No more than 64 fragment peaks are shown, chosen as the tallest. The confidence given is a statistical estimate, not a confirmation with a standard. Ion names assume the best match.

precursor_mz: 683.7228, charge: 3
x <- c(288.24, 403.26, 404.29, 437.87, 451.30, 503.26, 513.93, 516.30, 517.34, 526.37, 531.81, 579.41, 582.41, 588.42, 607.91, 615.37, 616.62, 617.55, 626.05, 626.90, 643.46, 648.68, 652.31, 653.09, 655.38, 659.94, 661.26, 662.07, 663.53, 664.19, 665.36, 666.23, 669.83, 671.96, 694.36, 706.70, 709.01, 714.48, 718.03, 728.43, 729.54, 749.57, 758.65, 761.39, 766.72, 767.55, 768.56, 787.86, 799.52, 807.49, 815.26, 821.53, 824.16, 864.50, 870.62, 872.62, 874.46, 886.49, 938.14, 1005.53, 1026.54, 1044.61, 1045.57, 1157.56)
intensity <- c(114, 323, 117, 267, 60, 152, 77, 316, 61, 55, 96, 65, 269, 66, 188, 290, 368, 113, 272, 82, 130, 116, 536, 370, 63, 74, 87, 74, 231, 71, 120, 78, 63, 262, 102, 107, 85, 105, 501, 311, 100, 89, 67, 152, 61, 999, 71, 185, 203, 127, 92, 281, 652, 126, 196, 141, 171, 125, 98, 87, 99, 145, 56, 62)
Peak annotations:
288.24 → y2
403.26 → y3
513.93 → y10-H2O++
516.30 → y4
517.34 → y4 13C
579.41 → y11-H2O++
582.41 → b8++
588.42 → y11++
615.37 → y5
626.05 → b9++
652.31 → b10-H2O++
661.26 → b10++
709.01 → b11-H2O++
718.03 → b11++
728.43 → y6
729.54 → y6 13C
758.65 → b12-H2O++
761.39 → b4
767.55 → b12++
799.52 → y7
824.16 → b13++
872.62 → b14-H2O++
874.46 → b5
886.49 → y8
938.14 → b15++
1005.53 → b6
1026.54 → y10-H2O
1044.61 → y10
1157.56 → y11-H2O
Possible peptides:
  (+304.21)-VWGNLMGTSALVLDLR (0.99)
PTMs: a TMTpro tag on the N-terminus
Elemental formula: C86[13C]7H154N22[15N]2O25S
Calculated monoisotopic mass: 2048.1413 Da
Intensity explained: 58%
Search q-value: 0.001
Protein match: Retinol-binding protein 3 (RBP3, P10745)
Protein's organism: Homo sapiens
Peptide ends: one end was not made by the enzyme
Order taken from the database: V1-N4, G7-T8

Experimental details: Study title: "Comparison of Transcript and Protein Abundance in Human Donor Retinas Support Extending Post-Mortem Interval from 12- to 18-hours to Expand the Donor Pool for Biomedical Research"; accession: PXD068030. The sample derives from Homo sapiens. Sample details: material: retina (macular punch inferior to fovea); mixed in multiplex: post-mortem interval 12 h and 18 h, 7 donors; fraction: high pH fraction 35% acetonitrile. Enzyme used for proteolysis: trypsin. MS2 spectra: CID, acquired on Orbitrap Eclipse. Fragment m/z values are accurate only to about 0.5.